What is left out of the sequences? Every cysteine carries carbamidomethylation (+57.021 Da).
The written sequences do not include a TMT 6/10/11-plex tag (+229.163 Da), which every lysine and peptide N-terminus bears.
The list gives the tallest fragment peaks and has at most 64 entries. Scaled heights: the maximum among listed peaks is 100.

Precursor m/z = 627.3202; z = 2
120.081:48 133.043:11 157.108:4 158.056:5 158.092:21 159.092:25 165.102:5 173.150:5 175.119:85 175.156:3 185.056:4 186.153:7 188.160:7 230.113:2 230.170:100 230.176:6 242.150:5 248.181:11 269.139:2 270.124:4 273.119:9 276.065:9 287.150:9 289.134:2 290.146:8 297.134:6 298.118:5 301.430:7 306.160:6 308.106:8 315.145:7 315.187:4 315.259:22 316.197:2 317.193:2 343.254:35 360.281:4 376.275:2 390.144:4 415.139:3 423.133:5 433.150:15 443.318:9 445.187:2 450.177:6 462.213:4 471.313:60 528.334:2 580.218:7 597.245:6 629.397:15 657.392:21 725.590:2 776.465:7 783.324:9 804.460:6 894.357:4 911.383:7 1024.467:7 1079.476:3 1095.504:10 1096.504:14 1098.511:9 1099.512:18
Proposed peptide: LQWFCDR (prob. 99%)
Elemental formula: C54[13C]4H85N14[15N]O14S | Share of listed intensity explained: 77% | Bond coverage: 6 of 6 | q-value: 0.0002 | Observed mass: 1252.626 Da
Marked peaks:
120.081 48 immonium F
133.043 11 immonium C(cam)
157.108 4 y1-H2O
158.056 5 ?
158.092 21 y1-NH3
159.092 25 immonium W
165.102 5 ?
173.150 5 ?
175.119 85 y1
175.156 3 ?
185.056 4 ?
186.153 7 ?
188.160 7 ?
230.113 2 ?
230.170 100 intact tag
230.176 6 ?
242.150 5 ?
248.181 11 ?
269.139 2 ?
270.124 4 ?
273.119 9 y2-NH3
276.065 9 int(CD)
287.150 9 int(QW-CO)
289.134 2 ?
290.146 8 y2
297.134 6 ?
298.118 5 ?
301.430 7 ?
306.160 6 ?
308.106 8 int(FC)
315.145 7 int(QW)
315.187 4 ?
315.259 22 a1
316.197 2 ?
317.193 2 ?
343.254 35 b1
360.281 4 ?
376.275 2 ?
390.144 4 ?
415.139 3 ?
423.133 5 int(FCD)
433.150 15 y3-NH3
443.318 9 a2
445.187 2 ?
450.177 6 y3
462.213 4 int(QWF)
471.313 60 b2
528.334 2 ?
580.218 7 y4-NH3
597.245 6 y4
629.397 15 a3
657.392 21 b3
725.590 2 ?
776.465 7 a4
783.324 9 y5
804.460 6 b4
894.357 4 y6-NH3
911.383 7 y6
1024.467 7 ?
1079.476 3 ?
1095.504 10 ?
1096.504 14 ?
1098.511 9 ?
1099.512 18 ?

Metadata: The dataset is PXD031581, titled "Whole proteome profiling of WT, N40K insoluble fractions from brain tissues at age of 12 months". The analysed material came from Mus musculus. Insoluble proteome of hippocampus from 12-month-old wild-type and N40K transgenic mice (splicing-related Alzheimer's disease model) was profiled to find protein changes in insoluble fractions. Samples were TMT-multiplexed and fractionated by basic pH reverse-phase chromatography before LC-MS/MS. Sample details: run type: fraction series; material: hippocampus; time: 12 months of age; extract: RIPA-insoluble fraction (8 M urea, 2% SDS); tmt mix: wild type and N40K transgenic; fraction: 30. The digesting enzyme was trypsin. Instrument = Q Exactive HF; fragmentation = HCD.